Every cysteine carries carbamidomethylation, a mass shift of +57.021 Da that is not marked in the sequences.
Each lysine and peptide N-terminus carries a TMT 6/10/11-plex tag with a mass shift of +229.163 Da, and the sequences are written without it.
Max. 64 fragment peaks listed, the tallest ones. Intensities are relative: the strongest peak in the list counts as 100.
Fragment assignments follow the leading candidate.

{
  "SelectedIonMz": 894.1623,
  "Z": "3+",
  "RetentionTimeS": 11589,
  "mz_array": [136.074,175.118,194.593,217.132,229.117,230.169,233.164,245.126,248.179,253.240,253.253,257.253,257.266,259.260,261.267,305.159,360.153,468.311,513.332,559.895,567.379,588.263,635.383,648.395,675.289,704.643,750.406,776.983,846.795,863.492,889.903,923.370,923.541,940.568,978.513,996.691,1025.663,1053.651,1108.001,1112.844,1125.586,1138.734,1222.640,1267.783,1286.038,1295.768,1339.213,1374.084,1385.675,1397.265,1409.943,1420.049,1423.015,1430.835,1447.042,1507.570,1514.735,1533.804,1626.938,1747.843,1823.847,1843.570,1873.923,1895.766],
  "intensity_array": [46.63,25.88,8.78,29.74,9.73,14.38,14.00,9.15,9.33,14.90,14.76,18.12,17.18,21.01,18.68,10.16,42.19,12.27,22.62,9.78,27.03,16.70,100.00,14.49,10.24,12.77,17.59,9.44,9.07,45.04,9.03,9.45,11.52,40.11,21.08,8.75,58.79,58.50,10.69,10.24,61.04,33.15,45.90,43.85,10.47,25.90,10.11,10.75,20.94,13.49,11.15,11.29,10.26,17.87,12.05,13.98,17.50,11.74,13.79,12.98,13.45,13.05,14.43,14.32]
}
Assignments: 175.118 is y1, 635.383 is y5, 750.406 is y6, 863.492 is y7, 978.513 is y8, 1125.586 is y9, 1222.640 is y10, 1514.735 is y12, 940.568 is b7, 1053.651 is b8, 1295.768 is b10, 648.395 is b10²⁺, 305.159 is y2-NH3, 468.311 is b2-NH3, 567.379 is b3-NH3, 923.541 is b7-NH3, 1025.663 is a8, 1267.783 is a10, 217.132 is int. PF-CO, 229.117 is int. DL, 245.126 is int. PF, 360.153 is int. PFD, 588.263 is int. PFDLD, 675.289 is int. PFDLDS, 136.074 is Imm-Y, 230.169 is whole tag
Best hit: VRVPTTGIIEYPFDLDSIIFR (confidence 0.99)
Modifications: only the fixed ones; Formula: C123[13C]4H199N28[15N]O34; Monoisotopic mass: 2679.4839 Da; Error: -7.0 ppm; Protein: Guanine nucleotide-binding protein subunit alpha (MGAL_10B079922, A0A8B6GHF9); Protein positions: 158-178; Observed mass: 2679.465 Da; Order taken from the database: V1-G7, S17-F20

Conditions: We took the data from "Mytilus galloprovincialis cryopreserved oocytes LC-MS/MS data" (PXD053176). The sample comes from Mytilus galloprovincialis. Recorded for this sample: material: oocytes; multiplexed conditions: seawater control, DMSO 1.5 M, ethylene glycol 1.5 M, each cryoprotectant with flash freezing or monitored slow freezing; fraction: 7. Digestion of the proteins employed trypsin. The measurements were made on LTQ Orbitrap Elite.